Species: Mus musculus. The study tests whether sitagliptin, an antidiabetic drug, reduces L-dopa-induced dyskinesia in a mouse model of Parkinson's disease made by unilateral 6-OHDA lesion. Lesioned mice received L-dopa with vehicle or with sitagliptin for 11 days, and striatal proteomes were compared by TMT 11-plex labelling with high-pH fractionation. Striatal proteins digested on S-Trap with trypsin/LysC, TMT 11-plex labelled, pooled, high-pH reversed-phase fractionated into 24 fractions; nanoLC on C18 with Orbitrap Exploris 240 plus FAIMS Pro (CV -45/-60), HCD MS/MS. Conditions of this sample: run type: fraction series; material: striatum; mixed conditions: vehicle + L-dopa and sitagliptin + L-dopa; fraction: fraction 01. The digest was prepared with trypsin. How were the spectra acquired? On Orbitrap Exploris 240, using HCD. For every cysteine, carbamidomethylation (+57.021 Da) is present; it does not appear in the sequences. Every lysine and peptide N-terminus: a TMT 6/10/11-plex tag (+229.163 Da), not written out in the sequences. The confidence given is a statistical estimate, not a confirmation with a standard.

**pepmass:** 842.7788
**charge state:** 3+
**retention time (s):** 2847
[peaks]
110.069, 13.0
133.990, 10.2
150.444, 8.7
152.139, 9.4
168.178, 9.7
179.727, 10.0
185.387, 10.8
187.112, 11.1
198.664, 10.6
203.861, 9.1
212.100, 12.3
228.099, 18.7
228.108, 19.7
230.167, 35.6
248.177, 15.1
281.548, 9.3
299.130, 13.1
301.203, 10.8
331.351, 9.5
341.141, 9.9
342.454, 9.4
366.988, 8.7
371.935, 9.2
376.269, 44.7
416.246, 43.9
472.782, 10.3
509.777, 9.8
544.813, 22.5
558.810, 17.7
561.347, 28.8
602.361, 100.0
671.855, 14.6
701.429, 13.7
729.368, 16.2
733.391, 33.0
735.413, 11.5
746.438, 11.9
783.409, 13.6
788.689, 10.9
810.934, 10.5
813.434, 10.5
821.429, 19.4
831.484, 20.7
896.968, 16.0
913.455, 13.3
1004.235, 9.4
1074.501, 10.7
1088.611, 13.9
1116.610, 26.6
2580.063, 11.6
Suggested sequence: EKN[Deamidated]EGVPENPSNAVPEK
Conf.: 80%
Precursor neutral mass: 2525.315 Da
Peak labels: 602.361 [y(3)]; 376.269 [y(1)]; 416.246 [b(3)^2+]; 230.167 [cleaved tag]; 1116.610 [b(6)]; 831.484 [b(3)]; 558.810 [b(6)^2+]; 671.855 [b(8)^2+]; 1088.611 [a(6)]; 701.429 [y(4)]; 913.455 [b(13)^2+]; 299.130 [int NPS]; 341.141 [int PEN]